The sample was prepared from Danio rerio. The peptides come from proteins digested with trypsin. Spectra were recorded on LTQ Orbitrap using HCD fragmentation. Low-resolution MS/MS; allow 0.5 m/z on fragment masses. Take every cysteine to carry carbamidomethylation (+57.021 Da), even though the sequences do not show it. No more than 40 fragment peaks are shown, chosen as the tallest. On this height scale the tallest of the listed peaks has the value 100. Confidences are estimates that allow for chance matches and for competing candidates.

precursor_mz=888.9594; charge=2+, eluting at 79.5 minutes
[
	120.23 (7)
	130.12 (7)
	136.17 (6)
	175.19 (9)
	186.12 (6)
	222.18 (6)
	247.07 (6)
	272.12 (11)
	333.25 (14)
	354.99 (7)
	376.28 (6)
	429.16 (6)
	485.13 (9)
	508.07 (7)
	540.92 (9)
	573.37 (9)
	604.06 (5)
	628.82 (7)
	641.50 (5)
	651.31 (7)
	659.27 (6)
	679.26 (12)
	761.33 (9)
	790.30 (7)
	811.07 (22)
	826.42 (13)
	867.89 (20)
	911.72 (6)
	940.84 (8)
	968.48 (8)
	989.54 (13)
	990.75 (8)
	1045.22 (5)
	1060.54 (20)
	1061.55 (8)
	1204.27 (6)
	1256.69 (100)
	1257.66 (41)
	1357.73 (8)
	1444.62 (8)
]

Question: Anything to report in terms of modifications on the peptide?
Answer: No modification to report.

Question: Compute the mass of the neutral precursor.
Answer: 1775.904 Da. Working: subtract the proton mass 1.00728 from the m/z, then multiply by 2.

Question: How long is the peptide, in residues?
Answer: Residue count: 17.

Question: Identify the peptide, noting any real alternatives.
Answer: FGQSTPVAVESTADLVR (prob. 0.99)

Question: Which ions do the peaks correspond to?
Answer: 175.19 -> y1, 573.37 -> y5, 761.33 -> y7, 989.54 -> y9, 1060.54 -> y10, 1256.69 -> y12, 628.82 -> y12^2+, 1357.73 -> y13, 679.26 -> y13^2+, 1444.62 -> y14, 333.25 -> b3, 1061.55 -> y10 iso1, 1257.66 -> y12 iso1